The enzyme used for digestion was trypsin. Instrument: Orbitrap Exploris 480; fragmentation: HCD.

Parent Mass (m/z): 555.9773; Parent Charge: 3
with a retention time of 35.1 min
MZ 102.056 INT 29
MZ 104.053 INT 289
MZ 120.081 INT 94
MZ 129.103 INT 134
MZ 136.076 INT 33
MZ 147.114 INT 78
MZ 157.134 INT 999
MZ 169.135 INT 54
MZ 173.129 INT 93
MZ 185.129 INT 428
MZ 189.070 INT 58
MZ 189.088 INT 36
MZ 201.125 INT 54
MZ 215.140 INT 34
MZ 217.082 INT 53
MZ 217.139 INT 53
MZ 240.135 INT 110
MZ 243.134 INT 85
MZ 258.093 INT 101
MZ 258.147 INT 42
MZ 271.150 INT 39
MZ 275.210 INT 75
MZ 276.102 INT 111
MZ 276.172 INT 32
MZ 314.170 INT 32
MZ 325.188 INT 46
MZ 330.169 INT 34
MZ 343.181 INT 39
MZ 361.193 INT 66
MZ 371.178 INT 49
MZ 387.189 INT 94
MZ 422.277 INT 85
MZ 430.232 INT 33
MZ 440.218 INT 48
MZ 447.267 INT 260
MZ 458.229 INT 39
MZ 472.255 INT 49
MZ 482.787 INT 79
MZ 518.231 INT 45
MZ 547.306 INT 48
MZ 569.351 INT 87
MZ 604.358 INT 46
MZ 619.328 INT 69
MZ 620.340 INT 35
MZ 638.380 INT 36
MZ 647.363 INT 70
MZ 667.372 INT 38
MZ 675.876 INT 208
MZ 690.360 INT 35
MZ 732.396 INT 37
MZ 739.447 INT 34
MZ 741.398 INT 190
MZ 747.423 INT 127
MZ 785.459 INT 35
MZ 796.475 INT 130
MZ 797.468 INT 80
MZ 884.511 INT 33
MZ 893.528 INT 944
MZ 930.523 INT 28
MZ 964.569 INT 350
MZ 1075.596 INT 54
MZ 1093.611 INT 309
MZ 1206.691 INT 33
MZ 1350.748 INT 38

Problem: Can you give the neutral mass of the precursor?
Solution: Applying (m/z − 1.00728) × 3 yields 1664.910 Da.

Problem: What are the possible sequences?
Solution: ALMGSIEAPGGLFFKK (high, 99%)

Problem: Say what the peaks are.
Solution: 102.056: Imm-E; 104.053: Imm-M; 120.081: Imm-F; 129.103: y1-H2O+; 147.114: y1+; 157.134: a2+; 173.129: int. SI-CO; 185.129: b2+; 189.070: int. MG; 201.125: int. SI; 215.140: int. IE-CO; 240.135: int. GSI-H2O; 243.134: int. IE; 258.093: int. MGS-H2O; 258.147: int. GSI; 275.210: y2+; 276.102: int. MGS; 276.172: int. FK; 314.170: int. IEA; 325.188: int. PGGL; 330.169: int. SIE; 387.189: int. GSIE; 422.277: y3+; 447.267: y8++; 472.255: int. PGGLF; 482.787: y9++; 547.306: y10++; 569.351: y4+; 619.328: int. PGGLFF; 647.363: y12++; 667.372: y13-NH3++; 675.876: y13++; 732.396: y14-H2O++; 739.447: y6+; 741.398: y14++; 796.475: y7+; 893.528: y8+; 964.569: y9+; 1075.596: y10-H2O+; 1093.611: y10+; 1206.691: y11+; 1350.748: y13+

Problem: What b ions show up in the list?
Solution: b2.

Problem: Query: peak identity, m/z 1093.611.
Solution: The peak at m/z 1093.611 is the ion y10+, which here means the last 10 residues (EAPGGLFFKK), charge 1+.

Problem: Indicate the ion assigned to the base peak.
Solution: The identity of the m/z 157.134 peak is a2+: the first 2 residues (AL), charge 1+, minus CO.